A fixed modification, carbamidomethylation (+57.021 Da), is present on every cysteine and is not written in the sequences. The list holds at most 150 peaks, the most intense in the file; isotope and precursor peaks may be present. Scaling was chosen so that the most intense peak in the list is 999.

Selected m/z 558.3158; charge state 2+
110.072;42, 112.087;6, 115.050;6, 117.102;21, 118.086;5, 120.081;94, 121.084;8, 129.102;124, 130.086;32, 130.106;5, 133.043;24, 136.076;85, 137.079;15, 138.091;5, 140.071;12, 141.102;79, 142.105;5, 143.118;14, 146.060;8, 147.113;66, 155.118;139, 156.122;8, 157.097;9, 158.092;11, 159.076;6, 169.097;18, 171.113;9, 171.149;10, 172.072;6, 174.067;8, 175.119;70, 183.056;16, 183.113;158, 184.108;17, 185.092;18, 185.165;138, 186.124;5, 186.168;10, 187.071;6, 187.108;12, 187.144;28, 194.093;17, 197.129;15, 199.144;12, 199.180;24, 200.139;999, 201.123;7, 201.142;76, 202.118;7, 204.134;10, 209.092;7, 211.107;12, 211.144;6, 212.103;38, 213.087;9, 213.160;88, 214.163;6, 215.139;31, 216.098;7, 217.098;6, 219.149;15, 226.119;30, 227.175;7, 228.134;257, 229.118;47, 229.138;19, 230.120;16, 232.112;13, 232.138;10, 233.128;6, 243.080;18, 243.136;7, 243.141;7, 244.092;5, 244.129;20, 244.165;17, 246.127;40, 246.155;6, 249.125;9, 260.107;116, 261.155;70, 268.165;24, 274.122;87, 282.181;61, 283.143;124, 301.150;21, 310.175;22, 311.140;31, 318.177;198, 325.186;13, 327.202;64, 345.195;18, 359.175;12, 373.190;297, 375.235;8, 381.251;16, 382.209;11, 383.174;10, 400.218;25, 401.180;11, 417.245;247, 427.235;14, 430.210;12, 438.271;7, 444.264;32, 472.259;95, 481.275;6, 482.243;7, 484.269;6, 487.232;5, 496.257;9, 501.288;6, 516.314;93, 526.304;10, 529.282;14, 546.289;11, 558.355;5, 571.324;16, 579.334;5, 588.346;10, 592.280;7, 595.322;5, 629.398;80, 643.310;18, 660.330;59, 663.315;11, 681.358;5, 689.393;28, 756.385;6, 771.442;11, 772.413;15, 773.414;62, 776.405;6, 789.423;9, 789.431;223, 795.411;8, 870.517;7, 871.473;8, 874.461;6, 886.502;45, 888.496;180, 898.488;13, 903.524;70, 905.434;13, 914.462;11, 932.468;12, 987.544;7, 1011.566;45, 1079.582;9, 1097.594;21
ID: NIVCLVVGNK, 99%
Modifications: only the fixed ones | Calculated mass: 1114.6169 Da | Mass error: +0.2 ppm | Cleavages seen: 8 of 9 | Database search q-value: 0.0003
Explained peaks: 129.10 [y1-H2O], 130.09 [y1-NH3], 130.11 [y1-H2O 13C], 133.04 [imm C(cam)], 147.11 [y1], 157.10 [int(VG)], 171.15 [int(VV-CO)], 172.07 [int(GN)], 185.17 [int(IV-CO)], 186.17 [int(IV-CO) 13C], 199.14 [int(VV)], 200.14 [a2], 201.14 [a2 13C], 211.11 [b2-NH3], 213.16 [int(IV)], 214.16 [int(IV) 13C], 228.13 [b2], 229.14 [b2 13C], 232.11 [int(VC-CO)], 244.13 [y2-NH3], 246.13 [int(CL-CO)], 260.11 [int(VC)], 261.16 [y2], 274.12 [int(CL)], 301.15 [y3-NH3], 310.18 [b3-NH3], 318.18 [y3], 327.20 [b3], 373.19 [int(IVC)], 400.22 [y4-NH3], 417.25 [y4], 472.26 [int(VCLV)], 487.23 [b4], 516.31 [y5], 629.40 [y6], 789.43 [y7], 871.47 [y8-NH3], 888.50 [y8]

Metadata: Species in the dataset: Spodoptera frugiperda and Trichoplusia ni. Experimental condition: strain: Sf21; material: cells; extract: tryptic peptides, high pH reversed-phase prefractionated; method: MaxQuant Andromeda peak list, HCD FTMS. Digestion protease: trypsin. Charge deconvolution was applied to those fragments whose charge was readable.